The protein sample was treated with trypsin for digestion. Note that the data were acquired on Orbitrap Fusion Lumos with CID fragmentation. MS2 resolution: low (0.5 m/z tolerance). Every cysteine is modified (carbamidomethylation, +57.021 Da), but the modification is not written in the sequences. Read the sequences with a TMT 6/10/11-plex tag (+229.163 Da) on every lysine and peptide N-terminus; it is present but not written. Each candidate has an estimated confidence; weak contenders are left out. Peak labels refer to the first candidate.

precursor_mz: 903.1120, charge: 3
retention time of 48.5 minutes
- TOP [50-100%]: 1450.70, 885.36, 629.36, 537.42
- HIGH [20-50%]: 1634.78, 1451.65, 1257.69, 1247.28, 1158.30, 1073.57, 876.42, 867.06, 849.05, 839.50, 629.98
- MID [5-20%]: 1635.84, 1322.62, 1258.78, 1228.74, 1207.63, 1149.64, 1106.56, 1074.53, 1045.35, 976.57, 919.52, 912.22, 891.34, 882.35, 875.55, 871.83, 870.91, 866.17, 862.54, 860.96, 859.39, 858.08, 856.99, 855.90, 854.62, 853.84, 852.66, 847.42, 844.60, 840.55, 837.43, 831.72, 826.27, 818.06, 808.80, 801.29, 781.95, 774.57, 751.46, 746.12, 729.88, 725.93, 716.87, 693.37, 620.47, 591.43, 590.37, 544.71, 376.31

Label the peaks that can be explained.
376.31,y1 +K
591.43,y3 +TN
751.46,y4 +C
919.52,y6 +PA
976.57,y7 +G
1073.57,y8 +P
537.42,y8++
1257.69,y10 +PS
629.36,y10++
693.37,y11++ +Q
801.29,y13++ +TD
866.17,y14++ +E
590.37,b4
876.42,b7 +TGQ
1106.56,b9 +TE
1207.63,b10 +T
1322.62,b11 +D
1450.70,b12 +Q
725.93,b12++
774.57,b13++ +P
1634.78,b14 +S
818.06,b14++
716.87,b12-H2O++
1074.53,y8 iso1
1258.78,y10 iso1
1451.65,b12 iso1
1635.84,b14 iso1

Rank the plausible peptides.
STTATGQTETDQPSPGPACTNK
Probability: 99%

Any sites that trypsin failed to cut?
None were missed.

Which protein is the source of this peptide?
SUMO1/sentrin specific peptidase 7 (Senp7, Q9CQN9), residues 228 to 249.

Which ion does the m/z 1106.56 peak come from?
m/z: 1106.56 | Ion: b9 | Description: the first 9 residues (STTATGQTE), charge 1+